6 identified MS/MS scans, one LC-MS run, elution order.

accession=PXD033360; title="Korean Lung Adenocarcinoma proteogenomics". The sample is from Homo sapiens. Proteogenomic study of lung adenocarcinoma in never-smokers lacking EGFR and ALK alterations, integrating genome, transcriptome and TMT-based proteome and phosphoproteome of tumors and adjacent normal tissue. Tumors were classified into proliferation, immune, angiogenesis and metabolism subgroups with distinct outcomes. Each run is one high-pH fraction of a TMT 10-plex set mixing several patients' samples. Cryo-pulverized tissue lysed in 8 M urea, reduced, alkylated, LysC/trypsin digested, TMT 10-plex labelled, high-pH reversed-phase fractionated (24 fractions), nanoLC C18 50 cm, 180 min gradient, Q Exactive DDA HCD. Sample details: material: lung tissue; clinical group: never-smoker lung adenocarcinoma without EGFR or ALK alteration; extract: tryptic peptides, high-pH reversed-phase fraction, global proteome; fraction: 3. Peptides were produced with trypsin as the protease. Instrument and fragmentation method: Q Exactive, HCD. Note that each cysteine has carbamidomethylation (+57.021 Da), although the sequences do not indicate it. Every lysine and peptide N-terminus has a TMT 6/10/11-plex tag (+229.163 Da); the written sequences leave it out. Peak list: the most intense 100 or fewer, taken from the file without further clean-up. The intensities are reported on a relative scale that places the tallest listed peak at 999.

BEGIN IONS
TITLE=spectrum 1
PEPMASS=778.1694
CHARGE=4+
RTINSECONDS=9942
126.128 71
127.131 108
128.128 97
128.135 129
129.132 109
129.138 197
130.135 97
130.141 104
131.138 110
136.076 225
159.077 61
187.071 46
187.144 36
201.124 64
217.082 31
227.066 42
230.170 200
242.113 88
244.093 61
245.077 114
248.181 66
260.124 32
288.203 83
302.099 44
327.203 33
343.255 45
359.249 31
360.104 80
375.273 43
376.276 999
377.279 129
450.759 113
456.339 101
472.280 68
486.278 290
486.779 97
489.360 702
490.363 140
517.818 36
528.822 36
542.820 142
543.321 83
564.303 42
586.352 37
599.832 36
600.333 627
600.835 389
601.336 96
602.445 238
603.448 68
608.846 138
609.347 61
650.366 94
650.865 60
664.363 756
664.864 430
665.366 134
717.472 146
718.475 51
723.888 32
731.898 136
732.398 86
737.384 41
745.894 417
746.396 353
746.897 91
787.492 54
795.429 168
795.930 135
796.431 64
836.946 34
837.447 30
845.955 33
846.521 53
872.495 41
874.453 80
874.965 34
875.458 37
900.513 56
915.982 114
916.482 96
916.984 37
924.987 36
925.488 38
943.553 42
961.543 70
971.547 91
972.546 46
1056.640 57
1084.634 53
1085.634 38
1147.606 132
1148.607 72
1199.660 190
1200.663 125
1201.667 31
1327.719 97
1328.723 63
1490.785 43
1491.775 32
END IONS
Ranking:
  RAEISNAIDQYVTGTIGEDEDLIK as its M+1 isotope (almost certain, 99%)
Share of listed intensity explained: 88%
What each peak is:
| m/z | ion |
|---|---|
| 126.13 | reporter ion |
| 127.13 | reporter ion |
| 128.13 | reporter ion |
| 128.14 | reporter ion |
| 129.13 | reporter ion |
| 129.14 | reporter ion |
| 130.14 | reporter ion |
| 130.14 | reporter ion |
| 131.14 | reporter ion |
| 136.08 | imm Y |
| 159.08 | int TG |
| 187.07 | int GE |
| 201.12 | int IS |
| 217.08 | int ED-CO |
| 227.07 | int ED-H2O |
| 230.17 | cleaved tag |
| 242.11 | int TGT-H2O |
| 244.09 | int DQ |
| 245.08 | int ED |
| 260.12 | int TGT |
| 302.10 | int GED |
| 359.25 | y1-NH3 |
| 360.10 | int DED |
| 376.28 | y1 |
| 377.28 | y1 isotope |
| 450.76 | b6^2 |
| 486.28 | b7^2 |
| 486.78 | b7^2 isotope |
| 489.36 | y2 |
| 490.36 | y2 isotope |
| 542.82 | b8^2 |
| 543.32 | b8^2 isotope |
| 586.35 | b3 |
| 600.33 | b9^2 |
| 600.84 | b9^2 isotope |
| 601.34 | b9^2 2nd isotope |
| 602.45 | y3 |
| 603.45 | y3 isotope |
| 664.36 | b10^2 |
| 664.86 | b10^2 isotope |
| 665.37 | b10^2 2nd isotope |
| 717.47 | y4 |
| 718.48 | y4 isotope |
| 737.38 | b11-NH3^2 |
| 745.89 | b11^2 |
| 746.40 | b11^2 isotope |
| 746.90 | b11^2 2nd isotope |
| 795.43 | b12^2 |
| 795.93 | b12^2 isotope |
| 796.43 | b12^2 2nd isotope |
| 836.95 | b13-H2O^2 |
| 837.45 | b13-H2O^2 isotope |
| 845.96 | b13^2 |
| 846.52 | y5 |
| 900.51 | b6 |
| 915.98 | b15-H2O^2 |
| 916.48 | b15-H2O^2 isotope |
| 916.98 | b15-H2O^2 2nd isotope |
| 924.99 | b15^2 |
| 925.49 | b15^2 isotope |
| 943.55 | a7 |
| 961.54 | y6 |
| 971.55 | b7 |
| 972.55 | b7 isotope |
| 1056.64 | a8 |
| 1084.63 | b8 |
| 1085.63 | b8 isotope |
| 1147.61 | y8 |
| 1148.61 | y8 isotope |
| 1199.66 | b9 |
| 1200.66 | b9 isotope |
| 1201.67 | b9 2nd isotope |
| 1327.72 | b10 |
| 1328.72 | b10 isotope |
| 1490.79 | b11 |

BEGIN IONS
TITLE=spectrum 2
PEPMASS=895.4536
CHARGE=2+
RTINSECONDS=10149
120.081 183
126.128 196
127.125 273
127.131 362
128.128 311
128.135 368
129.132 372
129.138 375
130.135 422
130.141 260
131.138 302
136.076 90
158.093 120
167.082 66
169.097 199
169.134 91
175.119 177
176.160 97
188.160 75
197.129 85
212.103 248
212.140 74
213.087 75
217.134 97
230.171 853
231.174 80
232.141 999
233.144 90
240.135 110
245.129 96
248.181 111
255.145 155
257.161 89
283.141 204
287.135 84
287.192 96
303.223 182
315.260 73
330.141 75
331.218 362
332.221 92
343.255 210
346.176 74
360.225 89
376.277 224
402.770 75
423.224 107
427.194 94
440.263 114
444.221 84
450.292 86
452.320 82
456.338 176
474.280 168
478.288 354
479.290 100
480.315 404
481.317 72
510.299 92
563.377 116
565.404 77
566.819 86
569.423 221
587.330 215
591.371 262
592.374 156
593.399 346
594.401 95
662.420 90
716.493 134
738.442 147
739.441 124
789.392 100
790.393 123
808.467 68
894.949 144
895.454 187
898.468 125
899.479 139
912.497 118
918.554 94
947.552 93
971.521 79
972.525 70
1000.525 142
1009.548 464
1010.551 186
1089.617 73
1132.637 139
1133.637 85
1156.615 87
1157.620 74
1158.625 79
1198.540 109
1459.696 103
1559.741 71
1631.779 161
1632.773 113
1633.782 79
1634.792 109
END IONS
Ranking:
  TFLFCTPFTPDGR as its M+2 isotope (almost certain, 99%)
Share of listed intensity explained: 51%
What each peak is:
| m/z | ion |
|---|---|
| 120.08 | imm F |
| 126.13 | reporter ion |
| 127.13 | reporter ion |
| 127.13 | reporter ion |
| 128.13 | reporter ion |
| 128.14 | reporter ion |
| 129.13 | reporter ion |
| 129.14 | reporter ion |
| 130.14 | reporter ion |
| 130.14 | reporter ion |
| 131.14 | reporter ion |
| 158.09 | y1-NH3 |
| 175.12 | y1 |
| 230.17 | cleaved tag |
| 231.17 | cleaved tag isotope |
| 232.14 | y2 |
| 233.14 | y2 isotope |
| 303.22 | a1 |
| 330.14 | y3-NH3 |
| 331.22 | b1 |
| 332.22 | b1 isotope |
| 346.18 | int TPF |
| 427.19 | y4-NH3 |
| 444.22 | y4 |
| 450.29 | a2 |
| 478.29 | b2 |
| 479.29 | b2 isotope |
| 563.38 | a3 |
| 591.37 | b3 |
| 592.37 | b3 isotope |
| 738.44 | b4 |
| 739.44 | b4 isotope |
| 789.39 | y7 |
| 790.39 | y7 isotope |
| 898.47 | b5 |
| 899.48 | b5 isotope |

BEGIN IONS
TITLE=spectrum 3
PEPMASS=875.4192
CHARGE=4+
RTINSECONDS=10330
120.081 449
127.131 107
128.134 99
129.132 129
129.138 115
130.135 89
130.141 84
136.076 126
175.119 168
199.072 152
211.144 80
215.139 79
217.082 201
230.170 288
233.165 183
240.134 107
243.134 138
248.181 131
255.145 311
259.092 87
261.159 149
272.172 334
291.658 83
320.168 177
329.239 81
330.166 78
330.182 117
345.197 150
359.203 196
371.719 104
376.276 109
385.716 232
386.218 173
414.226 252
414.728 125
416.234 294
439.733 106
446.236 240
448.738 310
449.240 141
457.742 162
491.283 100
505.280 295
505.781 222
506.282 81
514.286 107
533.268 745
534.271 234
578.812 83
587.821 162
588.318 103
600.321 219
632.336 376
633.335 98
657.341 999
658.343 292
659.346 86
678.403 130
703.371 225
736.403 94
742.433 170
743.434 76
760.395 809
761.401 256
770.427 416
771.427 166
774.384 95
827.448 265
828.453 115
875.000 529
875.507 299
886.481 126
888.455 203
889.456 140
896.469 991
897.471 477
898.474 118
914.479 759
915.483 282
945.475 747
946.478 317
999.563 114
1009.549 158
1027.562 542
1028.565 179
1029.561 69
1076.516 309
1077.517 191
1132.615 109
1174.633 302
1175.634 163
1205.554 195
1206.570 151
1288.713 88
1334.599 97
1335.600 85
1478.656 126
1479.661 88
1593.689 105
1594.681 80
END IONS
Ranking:
  DAPSGIGSIFLSASELEDGSEEMGQGAVSSSPR as its M+2 isotope (almost certain, 99%)
Share of listed intensity explained: 76%
What each peak is:
| m/z | ion |
|---|---|
| 120.08 | imm F |
| 127.13 | reporter ion |
| 128.13 | reporter ion |
| 129.13 | reporter ion |
| 129.14 | reporter ion |
| 130.14 | reporter ion |
| 130.14 | reporter ion |
| 175.12 | y1 |
| 199.07 | int SE-H2O |
| 215.14 | int EL-CO |
| 217.08 | int SE |
| 230.17 | cleaved tag |
| 233.17 | int IF-CO |
| 243.13 | int EL |
| 255.15 | y2-NH3 |
| 259.09 | int EE |
| 261.16 | int IF |
| 272.17 | y2 |
| 330.17 | int SEL |
| 345.20 | b1 |
| 359.20 | y3 |
| 416.23 | b2 |
| 446.24 | y4 |
| 533.27 | y5 |
| 534.27 | y5 isotope |
| 600.32 | b4 |
| 632.34 | y6 |
| 633.34 | y6 isotope |
| 657.34 | b5 |
| 658.34 | b5 isotope |
| 659.35 | b5 2nd isotope |
| 703.37 | y7 |
| 742.43 | a6 |
| 743.43 | a6 isotope |
| 760.40 | y8 |
| 761.40 | y8 isotope |
| 770.43 | b6 |
| 771.43 | b6 isotope |
| 827.45 | b7 |
| 828.45 | b7 isotope |
| 886.48 | a8 |
| 888.46 | y9 |
| 889.46 | y9 isotope |
| 896.47 | b8-H2O |
| 897.47 | b8-H2O isotope |
| 898.47 | b8-H2O 2nd isotope |
| 914.48 | b8 |
| 915.48 | b8 isotope |
| 945.48 | y10 |
| 946.48 | y10 isotope |
| 999.56 | a9 |
| 1009.55 | b9-H2O |
| 1027.56 | b9 |
| 1028.57 | b9 isotope |
| 1029.56 | b9 2nd isotope |
| 1076.52 | y11 |
| 1077.52 | y11 isotope |
| 1174.63 | b10 |
| 1175.63 | b10 isotope |
| 1205.55 | y12 |
| 1334.60 | y13 |
| 1335.60 | y13 isotope |
| 1478.66 | y15 |
| 1479.66 | y15 isotope |
| 1593.69 | y16 |
| 1594.68 | y16 isotope |

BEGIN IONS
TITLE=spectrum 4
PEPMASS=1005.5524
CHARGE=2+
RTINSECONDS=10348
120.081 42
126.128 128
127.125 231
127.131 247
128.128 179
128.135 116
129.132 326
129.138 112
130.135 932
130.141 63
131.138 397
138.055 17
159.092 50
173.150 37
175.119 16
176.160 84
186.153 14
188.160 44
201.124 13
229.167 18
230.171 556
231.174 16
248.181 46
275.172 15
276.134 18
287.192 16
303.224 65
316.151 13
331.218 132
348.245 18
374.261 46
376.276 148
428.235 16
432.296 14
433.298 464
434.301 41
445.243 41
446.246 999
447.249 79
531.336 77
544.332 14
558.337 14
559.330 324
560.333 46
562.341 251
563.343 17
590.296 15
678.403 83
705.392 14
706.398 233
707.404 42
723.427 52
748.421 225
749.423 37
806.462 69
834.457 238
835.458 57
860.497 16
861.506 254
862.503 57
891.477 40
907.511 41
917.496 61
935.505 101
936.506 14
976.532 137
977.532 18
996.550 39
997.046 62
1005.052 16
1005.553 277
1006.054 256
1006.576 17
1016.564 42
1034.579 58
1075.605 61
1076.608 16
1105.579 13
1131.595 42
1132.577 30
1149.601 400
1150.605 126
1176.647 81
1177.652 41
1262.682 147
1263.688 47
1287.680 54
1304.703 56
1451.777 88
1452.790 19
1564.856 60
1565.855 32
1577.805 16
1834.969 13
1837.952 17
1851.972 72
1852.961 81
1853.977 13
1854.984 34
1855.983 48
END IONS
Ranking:
  TDIFQTVDLWEGK (almost certain, 99%)
Precursor error: +1.3 ppm
Share of listed intensity explained: 92%
What each peak is:
| m/z | ion |
|---|---|
| 120.08 | imm F |
| 126.13 | reporter ion |
| 127.13 | reporter ion |
| 127.13 | reporter ion |
| 128.13 | reporter ion |
| 128.14 | reporter ion |
| 129.13 | reporter ion |
| 129.14 | reporter ion |
| 130.14 | reporter ion |
| 130.14 | reporter ion |
| 131.14 | reporter ion |
| 159.09 | imm W |
| 201.12 | int TV |
| 230.17 | cleaved tag |
| 231.17 | cleaved tag isotope |
| 276.13 | int FQ |
| 303.22 | a1 |
| 316.15 | int TVD |
| 331.22 | b1 |
| 376.28 | y1 |
| 428.24 | b2-H2O |
| 433.30 | y2 |
| 434.30 | y2 isotope |
| 446.25 | b2 |
| 447.25 | b2 isotope |
| 531.34 | a3 |
| 544.33 | y3-H2O |
| 559.33 | b3 |
| 560.33 | b3 isotope |
| 562.34 | y3 |
| 563.34 | y3 isotope |
| 678.40 | a4 |
| 706.40 | b4 |
| 707.40 | b4 isotope |
| 748.42 | y4 |
| 749.42 | y4 isotope |
| 806.46 | a5 |
| 834.46 | b5 |
| 835.46 | b5 isotope |
| 861.51 | y5 |
| 862.50 | y5 isotope |
| 907.51 | a6 |
| 917.50 | b6-H2O |
| 935.51 | b6 |
| 936.51 | b6 isotope |
| 976.53 | y6 |
| 977.53 | y6 isotope |
| 996.55 | p-H2O^2 |
| 997.05 | p-NH3^2 |
| 1005.55 | p^2 |
| 1006.05 | p^2 isotope |
| 1006.58 | a7 |
| 1016.56 | b7-H2O |
| 1034.58 | b7 |
| 1075.61 | y7 |
| 1076.61 | y7 isotope |
| 1131.60 | b8-H2O |
| 1132.58 | b8-NH3 |
| 1149.60 | b8 |
| 1150.61 | b8 isotope |
| 1176.65 | y8 |
| 1177.65 | y8 isotope |
| 1262.68 | b9 |
| 1263.69 | b9 isotope |
| 1287.68 | y9-NH3 |
| 1304.70 | y9 |
| 1451.78 | y10 |
| 1452.79 | y10 isotope |
| 1564.86 | y11 |
| 1565.86 | y11 isotope |
| 1577.81 | b11 |

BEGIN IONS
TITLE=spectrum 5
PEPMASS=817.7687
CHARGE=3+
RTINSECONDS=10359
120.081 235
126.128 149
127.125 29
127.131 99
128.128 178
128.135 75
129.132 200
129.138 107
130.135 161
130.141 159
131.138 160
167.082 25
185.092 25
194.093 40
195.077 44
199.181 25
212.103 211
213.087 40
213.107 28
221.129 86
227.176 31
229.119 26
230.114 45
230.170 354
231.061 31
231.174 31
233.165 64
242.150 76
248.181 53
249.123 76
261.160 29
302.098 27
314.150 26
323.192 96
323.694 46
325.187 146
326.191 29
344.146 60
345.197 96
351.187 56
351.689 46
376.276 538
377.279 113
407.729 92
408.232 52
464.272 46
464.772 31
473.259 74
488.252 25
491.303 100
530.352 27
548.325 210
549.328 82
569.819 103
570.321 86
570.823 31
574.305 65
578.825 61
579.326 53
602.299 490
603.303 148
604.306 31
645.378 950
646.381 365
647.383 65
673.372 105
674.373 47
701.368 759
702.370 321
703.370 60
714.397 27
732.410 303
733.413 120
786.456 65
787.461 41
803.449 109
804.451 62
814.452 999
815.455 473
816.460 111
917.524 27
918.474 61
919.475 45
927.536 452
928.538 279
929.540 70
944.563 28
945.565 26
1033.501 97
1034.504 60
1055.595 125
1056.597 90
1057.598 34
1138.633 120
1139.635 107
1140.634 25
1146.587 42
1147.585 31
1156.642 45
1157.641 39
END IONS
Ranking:
  DQEVLLQTFLDDASPGDK as its M+2 isotope (almost certain, 99%)
Share of listed intensity explained: 90%
What each peak is:
| m/z | ion |
|---|---|
| 120.08 | imm F |
| 126.13 | reporter ion |
| 127.13 | reporter ion |
| 127.13 | reporter ion |
| 128.13 | reporter ion |
| 128.14 | reporter ion |
| 129.13 | reporter ion |
| 129.14 | reporter ion |
| 130.14 | reporter ion |
| 130.14 | reporter ion |
| 131.14 | reporter ion |
| 167.08 | int SP-H2O |
| 185.09 | int SP |
| 199.18 | int LL-CO |
| 212.10 | int QT-H2O |
| 213.11 | int QT-H2O isotope |
| 221.13 | int TF-CO |
| 227.18 | int LL |
| 229.12 | int EV |
| 230.11 | int QT |
| 230.17 | cleaved tag |
| 231.06 | int DD |
| 231.17 | cleaved tag isotope |
| 233.17 | int FL-CO |
| 242.15 | int LQ |
| 249.12 | int TF |
| 261.16 | int FL |
| 302.10 | int DDA |
| 323.19 | y4^2 |
| 323.69 | y4^2 isotope |
| 344.15 | int LDD |
| 345.20 | b1 |
| 376.28 | y1 |
| 377.28 | y1 isotope |
| 473.26 | b2 |
| 491.30 | y2 |
| 548.33 | y3 |
| 549.33 | y3 isotope |
| 574.31 | a3 |
| 602.30 | b3 |
| 603.30 | b3 isotope |
| 604.31 | b3 2nd isotope |
| 645.38 | y4 |
| 646.38 | y4 isotope |
| 647.38 | y4 2nd isotope |
| 673.37 | a4 |
| 674.37 | a4 isotope |
| 701.37 | b4 |
| 702.37 | y17^3 |
| 714.40 | y5-H2O |
| 732.41 | y5 |
| 733.41 | y5 isotope |
| 786.46 | a5 |
| 787.46 | a5 isotope |
| 803.45 | y6 |
| 804.45 | y6 isotope |
| 814.45 | b5 |
| 815.46 | b5 isotope |
| 816.46 | b5 2nd isotope |
| 918.47 | y7 |
| 919.48 | y7 isotope |
| 927.54 | b6 |
| 928.54 | b6 isotope |
| 929.54 | b6 2nd isotope |
| 1033.50 | y8 |
| 1034.50 | y8 isotope |
| 1055.60 | b7 |
| 1056.60 | b7 isotope |
| 1057.60 | b7 2nd isotope |
| 1138.63 | b8-H2O |
| 1139.64 | b8-H2O isotope |
| 1140.63 | b8-H2O 2nd isotope |
| 1146.59 | y9 |
| 1147.59 | y9 isotope |
| 1156.64 | b8 |
| 1157.64 | b8 isotope |

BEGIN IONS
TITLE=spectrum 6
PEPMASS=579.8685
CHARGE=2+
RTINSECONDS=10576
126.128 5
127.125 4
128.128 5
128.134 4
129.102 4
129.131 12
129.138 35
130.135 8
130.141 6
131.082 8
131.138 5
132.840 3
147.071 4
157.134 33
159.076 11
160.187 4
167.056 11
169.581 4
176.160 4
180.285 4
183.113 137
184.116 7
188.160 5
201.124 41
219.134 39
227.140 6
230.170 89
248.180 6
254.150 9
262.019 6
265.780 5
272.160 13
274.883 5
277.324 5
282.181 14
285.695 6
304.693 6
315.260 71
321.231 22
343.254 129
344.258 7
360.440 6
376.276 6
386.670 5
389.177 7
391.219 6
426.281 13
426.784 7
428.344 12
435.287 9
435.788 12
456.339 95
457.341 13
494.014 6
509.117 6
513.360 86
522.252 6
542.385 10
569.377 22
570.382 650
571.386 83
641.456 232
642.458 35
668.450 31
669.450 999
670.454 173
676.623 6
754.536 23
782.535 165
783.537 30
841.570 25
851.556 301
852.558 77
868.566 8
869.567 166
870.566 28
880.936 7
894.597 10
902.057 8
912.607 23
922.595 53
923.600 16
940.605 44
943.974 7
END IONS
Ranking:
  ILGGVISAIS (almost certain, 99%)
Precursor error: +0.2 ppm
Share of listed intensity explained: 88%
What each peak is:
| m/z | ion |
|---|---|
| 126.13 | reporter ion |
| 127.13 | reporter ion |
| 128.13 | reporter ion |
| 128.13 | reporter ion |
| 129.13 | reporter ion |
| 129.14 | reporter ion |
| 130.14 | reporter ion |
| 130.14 | reporter ion |
| 131.08 | int SA-CO |
| 131.14 | reporter ion |
| 159.08 | int SA |
| 201.12 | y2-H2O |
| 219.13 | y2 |
| 230.17 | cleaved tag |
| 272.16 | y3-H2O |
| 315.26 | a1 |
| 343.25 | b1 |
| 344.26 | b1 isotope |
| 428.34 | a2 |
| 456.34 | b2 |
| 457.34 | b2 isotope |
| 513.36 | b3 |
| 542.39 | a4 |
| 570.38 | b4 |
| 571.39 | b4 isotope |
| 641.46 | a5 |
| 642.46 | a5 isotope |
| 669.45 | b5 |
| 670.45 | b5 isotope |
| 754.54 | a6 |
| 782.54 | b6 |
| 783.54 | b6 isotope |
| 841.57 | a7 |
| 851.56 | b7-H2O |
| 852.56 | b7-H2O isotope |
| 869.57 | b7 |
| 870.57 | b7 isotope |
| 912.61 | a8 |
| 922.60 | b8-H2O |
| 923.60 | b8-H2O isotope |
| 940.61 | b8 |